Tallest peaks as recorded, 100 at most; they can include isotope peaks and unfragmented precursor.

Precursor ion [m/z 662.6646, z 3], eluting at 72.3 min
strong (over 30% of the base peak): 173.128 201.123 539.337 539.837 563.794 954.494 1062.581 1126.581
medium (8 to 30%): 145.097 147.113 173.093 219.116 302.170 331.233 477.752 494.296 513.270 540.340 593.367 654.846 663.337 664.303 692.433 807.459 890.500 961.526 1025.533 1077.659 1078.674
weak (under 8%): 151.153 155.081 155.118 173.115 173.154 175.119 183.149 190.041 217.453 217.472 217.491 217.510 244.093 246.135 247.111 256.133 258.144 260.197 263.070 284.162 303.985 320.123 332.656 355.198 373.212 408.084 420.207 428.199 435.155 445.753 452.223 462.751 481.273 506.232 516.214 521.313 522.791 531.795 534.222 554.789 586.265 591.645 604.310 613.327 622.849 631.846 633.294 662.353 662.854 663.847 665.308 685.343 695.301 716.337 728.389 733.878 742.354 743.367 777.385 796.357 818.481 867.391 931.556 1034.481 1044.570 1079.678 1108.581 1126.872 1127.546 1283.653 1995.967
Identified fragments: 664.303 = y5 | 742.354 = b8 | 665.308 = y5 isotope | 777.385 = y6 | 685.343 = b7 | 452.223 = y3 | 332.656 = y5++ | 1034.481 = y8 | 586.265 = b6 | 428.199 = b4 | 175.119 = y1 | 1283.653 = y11-H2O
Top hit: C(+57.02)PAVSAVGPIEQLPDYNR [0.90]
Modified residues: carbamidomethylation on C1
Elemental formula: C86H136N24O28S
Monoisotopic mass: 1984.9677 Da
Error: +2.2 ppm
Bond coverage: 9 of 17
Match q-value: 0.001
Source protein: Mitochondrial-processing peptidase subunit beta (uqcrc1, Q6PBH6)
Location: 447-464
Taxon: Danio rerio

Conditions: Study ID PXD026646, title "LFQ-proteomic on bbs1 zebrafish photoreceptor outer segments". Source species: Danio rerio. Sample conditions: material: photoreceptor outer segments (retina); genotype: wild type sibling; time: adult, 5 months; extract: sucrose gradient enriched outer segments. Proteins were digested with trypsin. Fragment spectra were generated by HCD and measured on Q Exactive HF.